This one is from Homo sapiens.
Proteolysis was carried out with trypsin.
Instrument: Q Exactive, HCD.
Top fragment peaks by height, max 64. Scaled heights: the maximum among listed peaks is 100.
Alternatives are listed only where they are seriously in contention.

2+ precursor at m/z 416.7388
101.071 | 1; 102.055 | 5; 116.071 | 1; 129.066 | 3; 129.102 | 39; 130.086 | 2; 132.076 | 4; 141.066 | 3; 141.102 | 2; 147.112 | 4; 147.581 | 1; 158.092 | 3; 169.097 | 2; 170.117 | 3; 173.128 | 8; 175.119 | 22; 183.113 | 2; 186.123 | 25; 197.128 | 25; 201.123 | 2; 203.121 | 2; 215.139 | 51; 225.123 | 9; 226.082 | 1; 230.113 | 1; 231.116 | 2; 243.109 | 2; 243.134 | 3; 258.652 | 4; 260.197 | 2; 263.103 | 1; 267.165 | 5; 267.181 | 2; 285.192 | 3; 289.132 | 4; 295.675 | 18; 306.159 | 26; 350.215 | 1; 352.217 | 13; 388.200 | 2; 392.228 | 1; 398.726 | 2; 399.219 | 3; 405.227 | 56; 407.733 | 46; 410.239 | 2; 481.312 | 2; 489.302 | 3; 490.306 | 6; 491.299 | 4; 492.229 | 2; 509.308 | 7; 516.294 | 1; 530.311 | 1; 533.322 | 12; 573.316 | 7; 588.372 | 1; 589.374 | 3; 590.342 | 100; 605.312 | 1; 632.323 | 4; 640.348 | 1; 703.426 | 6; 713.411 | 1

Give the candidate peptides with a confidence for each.
1. ELGKVMR	99%

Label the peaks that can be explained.
a1: 102.06
y1-NH3: 158.09
y1: 175.12
int GK: 186.12
int VM-CO: 203.12
a2: 215.14
b2-H2O: 225.12
int VM: 231.12
b2: 243.13
y4-NH3++: 258.65
y4++: 267.17
int GKV: 285.19
y2-NH3: 289.13
y5++: 295.68
y2: 306.16
y6++: 352.22
y3-NH3: 388.20
y3: 405.23
prec-H2O++: 407.73
b4-H2O: 410.24
b5-H2O: 509.31
y4-NH3: 516.29
y4: 533.32
y5-NH3: 573.32
y5: 590.34
b6-H2O: 640.35
y6: 703.43

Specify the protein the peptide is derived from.
Troponin C, slow skeletal and cardiac muscles (TNNC1, P63316), residues 40 to 46.

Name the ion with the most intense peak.
The peak at m/z 590.342 is the ion y5, which here means the last 5 residues (GKVMR), charge 1+.